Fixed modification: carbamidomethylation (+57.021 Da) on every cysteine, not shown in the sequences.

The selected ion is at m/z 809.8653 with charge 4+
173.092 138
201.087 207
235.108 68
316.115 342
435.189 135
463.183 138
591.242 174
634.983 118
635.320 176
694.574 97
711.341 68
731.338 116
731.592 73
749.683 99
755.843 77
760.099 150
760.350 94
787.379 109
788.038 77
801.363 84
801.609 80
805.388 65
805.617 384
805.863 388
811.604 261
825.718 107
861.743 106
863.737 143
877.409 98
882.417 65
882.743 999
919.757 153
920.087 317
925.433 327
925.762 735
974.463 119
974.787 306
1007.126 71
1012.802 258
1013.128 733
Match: AEDFQGNDLDNDPNRGNQVERPQM(ox)TFGR
Probability: 90%
Could also be: none in contention
Monoisotopic mass: 3235.4337 Da; Precursor neutral mass: 3235.432 Da; Stretches of unproven order: A1-E2, N11-D12, P13-R28
Annotation:
882.743: y23 3+
925.762: y24 3+ 13C
1013.128: y26 3+ 13C
805.863: precursor-NH3 4+ 13C
805.617: precursor-NH3 4+
316.115: b3
925.433: y24 3+
1012.802: y26 3+
201.087: b2
635.320: y16 3+ 13C
591.242: b5
863.737: y22 3+
463.183: b4
173.092: a2
435.189: a4
634.983: y16 3+
787.379: y20 3+
825.718: y21 3+
749.683: y19 3+
711.341: y18 3+

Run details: Material from Homo sapiens was analysed. Protein cleavage by trypsin. Precursor fragmentation: HCD.